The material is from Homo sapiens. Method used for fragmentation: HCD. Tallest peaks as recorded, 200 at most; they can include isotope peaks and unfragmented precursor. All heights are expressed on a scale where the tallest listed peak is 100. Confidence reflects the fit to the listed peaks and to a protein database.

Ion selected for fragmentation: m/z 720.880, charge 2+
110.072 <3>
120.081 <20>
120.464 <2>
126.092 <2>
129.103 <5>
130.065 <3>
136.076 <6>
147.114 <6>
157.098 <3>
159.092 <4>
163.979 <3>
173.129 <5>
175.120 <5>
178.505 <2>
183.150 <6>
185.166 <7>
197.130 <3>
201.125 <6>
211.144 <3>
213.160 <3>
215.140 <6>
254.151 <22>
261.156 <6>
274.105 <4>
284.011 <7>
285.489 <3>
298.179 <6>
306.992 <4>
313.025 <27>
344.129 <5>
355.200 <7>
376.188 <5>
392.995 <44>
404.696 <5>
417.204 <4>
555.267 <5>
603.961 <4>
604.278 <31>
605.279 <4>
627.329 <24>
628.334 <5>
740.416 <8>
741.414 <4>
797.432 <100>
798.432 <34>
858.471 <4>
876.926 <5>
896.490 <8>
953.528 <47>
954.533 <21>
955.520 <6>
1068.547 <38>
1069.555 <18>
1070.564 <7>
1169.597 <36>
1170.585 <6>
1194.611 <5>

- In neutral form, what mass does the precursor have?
  With 1.00728 as the proton mass, (m/z − 1.00728) × 2 = 1439.745 Da.

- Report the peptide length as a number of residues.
  It contains 14 residues.

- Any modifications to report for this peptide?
  No modifications to list.

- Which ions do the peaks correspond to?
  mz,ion
175.120,y1
627.329,y5
740.416,y6
797.432,y7
896.490,y8
953.528,y9
1068.547,y10
1169.597,y11
254.151,b3-H2O
355.200,b4-H2O
129.103,internal GV-CO
157.098,internal GV
173.129,internal SL-CO
197.130,internal LT-H2O
201.125,internal SL
215.140,internal LT
274.105,internal TDG
120.081,Imm-F
628.334,y5 M+1
741.414,y6 M+1
798.432,y7 M+1
954.533,y9 M+1
1069.555,y10 M+1
1070.564,y10 M+2

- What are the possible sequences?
  ASLTDGVGIFSFAR, 0.99

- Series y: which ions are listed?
  y1, y5, y6, y7, y8, y9, y10 and y11.